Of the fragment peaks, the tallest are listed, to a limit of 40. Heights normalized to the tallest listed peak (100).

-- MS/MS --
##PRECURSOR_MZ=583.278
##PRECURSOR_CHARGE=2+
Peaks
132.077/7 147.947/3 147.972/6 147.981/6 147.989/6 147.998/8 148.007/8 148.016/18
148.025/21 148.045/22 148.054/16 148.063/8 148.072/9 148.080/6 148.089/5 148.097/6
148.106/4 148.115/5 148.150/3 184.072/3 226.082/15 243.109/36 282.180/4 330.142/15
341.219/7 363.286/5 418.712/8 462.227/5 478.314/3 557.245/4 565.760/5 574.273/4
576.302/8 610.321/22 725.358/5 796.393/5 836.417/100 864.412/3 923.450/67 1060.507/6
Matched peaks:
| m/z | ion |
|---|---|
| 282.180 | y2+ |
| 610.321 | y6+ |
| 836.417 | y8+ |
| 418.712 | y8++ |
| 923.450 | y9+ |
| 462.227 | y9++ |
| 243.109 | b2+ |
| 330.142 | b3+ |
| 226.082 | b2-NH3+ |
| 574.273 | prec-H2O++ |
Assignment: NQSPEPSSGPR(+10) - 70% or none of these - 30%
Observed mass: 1164.541 Da

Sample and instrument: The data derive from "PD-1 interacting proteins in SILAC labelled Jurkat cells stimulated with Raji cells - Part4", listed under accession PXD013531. Species sampled: Homo sapiens. Sample conditions: strain: Jurkat T cells with heavy-labelled Raji B cells; material: PD-1-OST affinity-purified complexes from cell lysate; extract: Strep-Tactin affinity purification. The peptides result from digestion with trypsin. Instrument = Orbitrap Fusion Lumos. Fragment peaks have been charge-reduced to 1+ wherever their charge could be determined.